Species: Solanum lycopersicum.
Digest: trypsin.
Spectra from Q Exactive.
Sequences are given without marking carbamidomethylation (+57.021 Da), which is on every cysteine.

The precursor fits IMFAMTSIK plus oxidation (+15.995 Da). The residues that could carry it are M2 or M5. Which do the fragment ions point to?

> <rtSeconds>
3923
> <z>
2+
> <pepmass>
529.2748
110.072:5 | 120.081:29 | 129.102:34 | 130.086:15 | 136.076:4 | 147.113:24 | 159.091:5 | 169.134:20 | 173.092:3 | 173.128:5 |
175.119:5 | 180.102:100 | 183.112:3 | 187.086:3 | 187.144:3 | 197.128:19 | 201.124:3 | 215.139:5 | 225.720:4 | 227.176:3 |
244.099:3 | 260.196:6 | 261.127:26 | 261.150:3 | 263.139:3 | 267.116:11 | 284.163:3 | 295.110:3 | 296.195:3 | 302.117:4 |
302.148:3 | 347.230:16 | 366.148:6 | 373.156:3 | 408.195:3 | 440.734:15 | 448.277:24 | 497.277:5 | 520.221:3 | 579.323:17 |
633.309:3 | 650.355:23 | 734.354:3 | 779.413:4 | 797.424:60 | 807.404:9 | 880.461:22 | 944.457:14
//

It sits on M2: IM[+15.9949]FAMTSIK. Take b_2 at 261.127, y_6 at 650.355 and y_7 at 797.424: this evidence fits M2 and not M5.

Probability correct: 99%
Explained peaks: Imm-F 120.081, y_1-H2O 129.102, y_1-NH3 130.086, y_1 147.113, SI-CO internal 173.128, SI-H2O internal 183.112, b_2-CH4SO 197.128, SI internal 201.124, y_2 260.196, b_2 261.127, M[+15.9949]F-CO internal 267.116, M[+15.9949]F internal 295.110, y_3 347.230, M[+15.9949]FA internal 366.148, b_3 408.195, y_4 448.277, p-CH4SO 2+ 497.277, y_5 579.323, y_6 650.355, b_7-CH4SO 734.354, y_7-H2O 779.413, y_7 797.424, y_8-CH4SO 880.461, y_8 944.457